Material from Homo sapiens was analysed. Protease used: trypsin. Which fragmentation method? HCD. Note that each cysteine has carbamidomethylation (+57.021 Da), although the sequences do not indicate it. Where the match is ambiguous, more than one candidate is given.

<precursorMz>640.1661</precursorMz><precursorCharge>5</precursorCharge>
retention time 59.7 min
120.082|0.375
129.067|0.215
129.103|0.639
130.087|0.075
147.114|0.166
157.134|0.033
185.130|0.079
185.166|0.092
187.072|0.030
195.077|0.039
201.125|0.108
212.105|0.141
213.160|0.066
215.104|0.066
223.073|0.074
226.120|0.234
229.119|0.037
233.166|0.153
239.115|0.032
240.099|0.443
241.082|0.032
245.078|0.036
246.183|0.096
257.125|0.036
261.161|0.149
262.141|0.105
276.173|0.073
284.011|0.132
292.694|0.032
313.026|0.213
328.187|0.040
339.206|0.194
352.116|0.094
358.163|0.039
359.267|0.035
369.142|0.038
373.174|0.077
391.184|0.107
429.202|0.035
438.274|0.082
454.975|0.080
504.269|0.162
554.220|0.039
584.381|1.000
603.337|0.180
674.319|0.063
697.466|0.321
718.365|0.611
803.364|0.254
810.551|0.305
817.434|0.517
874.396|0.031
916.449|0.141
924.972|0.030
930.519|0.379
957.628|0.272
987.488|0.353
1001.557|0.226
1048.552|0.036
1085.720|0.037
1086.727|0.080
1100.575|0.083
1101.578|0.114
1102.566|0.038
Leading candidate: QQEGESRLNLVQRNVNVFKFIIPQIVK
Posterior probability: 90%
Mods: none; Calculated monoisotopic mass: 3195.7881 Da; Share of listed intensity explained: 42%; Backbone bonds with an ion: 9 of 26; Neutral mass: 3195.794 Da; Order not fixed by the main ion series: E3-F18, P23-Q24
Labelled peaks: 147.114 -> y1; 246.183 -> y2; 359.267 -> y3; 584.381 -> y5; 292.694 -> y5^2+; 697.466 -> y6; 810.551 -> y7; 957.628 -> y8; 1085.720 -> y9; 257.125 -> b2; 129.103 -> y1-H2O; 130.087 -> y1-NH3; 239.115 -> b2-H2O; 240.099 -> b2-NH3; 369.142 -> b3-NH3; 554.220 -> b5-H2O; 924.972 -> b16-NH3^2+; 339.206 -> int(IPQ); 438.274 -> int(PQIV); 120.082 -> imm(F)